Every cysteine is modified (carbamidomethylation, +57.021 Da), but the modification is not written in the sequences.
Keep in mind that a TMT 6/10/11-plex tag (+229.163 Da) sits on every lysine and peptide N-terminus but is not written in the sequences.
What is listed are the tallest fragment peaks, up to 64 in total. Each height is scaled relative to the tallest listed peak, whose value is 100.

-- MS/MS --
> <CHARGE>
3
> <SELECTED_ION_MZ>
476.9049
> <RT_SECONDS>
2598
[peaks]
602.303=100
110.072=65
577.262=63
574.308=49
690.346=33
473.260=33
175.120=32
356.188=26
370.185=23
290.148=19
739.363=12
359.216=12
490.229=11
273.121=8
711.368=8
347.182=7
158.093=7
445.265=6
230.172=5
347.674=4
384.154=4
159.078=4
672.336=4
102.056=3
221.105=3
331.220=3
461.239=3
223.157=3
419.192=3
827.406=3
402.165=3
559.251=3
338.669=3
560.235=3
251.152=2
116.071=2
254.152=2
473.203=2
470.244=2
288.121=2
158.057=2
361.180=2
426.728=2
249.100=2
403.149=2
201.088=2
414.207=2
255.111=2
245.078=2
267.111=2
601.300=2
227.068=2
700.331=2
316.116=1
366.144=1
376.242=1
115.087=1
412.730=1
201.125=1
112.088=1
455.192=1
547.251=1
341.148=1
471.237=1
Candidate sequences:
1. ENEHLSAEDR (high, 99%)
Modified residues: only the fixed ones; Monoisotopic mass: 1427.6844 Da; Bond coverage: 9 of 9; Measured neutral mass: 1427.693 Da; Stretches of unproven order: none
Peak annotations: 102.056 imm(E), 110.072 imm(H), 112.088 imm(R-NH3), 158.093 y1-NH3, 159.078 int(SA), 175.120 y1, 201.088 int(AE), 201.125 int(LS), 223.157 int(HL-CO), 227.068 int(ED-H2O), 230.172 tag ion, 245.078 int(ED), 249.100 int(EH-H2O), 251.152 int(HL), 267.111 int(EH), 273.121 y2-NH3, 288.121 int(SAE), 290.148 y2, 316.116 int(AED), 331.220 a1, 359.216 b1, 361.180 b4-H2O 2+, 370.185 b4 2+, 402.165 y3-NH3, 403.149 int(SAED), 414.207 y7 2+, 419.192 y3, 426.728 b5 2+, 445.265 a2, 461.239 b6-H2O 2+, 470.244 b6 2+, 473.203 y4-NH3, 473.260 b2, 490.229 y4, 559.251 y5-H2O, 560.235 y5-NH3, 574.308 a3, 577.262 y5, 602.303 b3, 672.336 y6-H2O, 690.346 y6, 711.368 a4, 739.363 b4, 827.406 y7

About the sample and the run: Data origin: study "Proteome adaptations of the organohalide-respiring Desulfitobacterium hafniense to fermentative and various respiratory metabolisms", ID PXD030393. Organism(s): Desulfitobacterium hafniense DCB-2. The sample: strain: DCB-2; material: cells; extract: OFF-Gel peptide fraction; fraction: 01. The proteins had been digested by trypsin. These are HCD spectra acquired on Orbitrap Fusion Lumos.